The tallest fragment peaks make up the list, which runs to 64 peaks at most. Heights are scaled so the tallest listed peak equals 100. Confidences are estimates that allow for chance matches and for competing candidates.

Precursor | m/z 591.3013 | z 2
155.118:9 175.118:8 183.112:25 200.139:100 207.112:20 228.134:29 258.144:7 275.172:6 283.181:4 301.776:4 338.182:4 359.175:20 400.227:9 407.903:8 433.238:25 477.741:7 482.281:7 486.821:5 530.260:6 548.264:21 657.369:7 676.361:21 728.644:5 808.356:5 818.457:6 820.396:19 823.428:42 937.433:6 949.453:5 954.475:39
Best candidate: NLMFKDSAQK
ID confidence: 99%
PTMs: none
Intensity explained: 68%
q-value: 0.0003
Measured neutral mass: 1180.588 Da
Order not fixed by the main ion series: N1-L2, S7-A8, Q9-K10
Peak identities:
200.139 → a2
228.134 → b2
258.144 → y2-NH3
275.172 → y2
359.175 → b3
433.238 → y4
477.741 → y8++
530.260 → y5-H2O
548.264 → y5
676.361 → y6
823.428 → y7
937.433 → y8-NH3
954.475 → y8

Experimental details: The sample was obtained from Salmo salar. The sample: material: blood plasma. Digested with trypsin. Instrument: Q Exactive.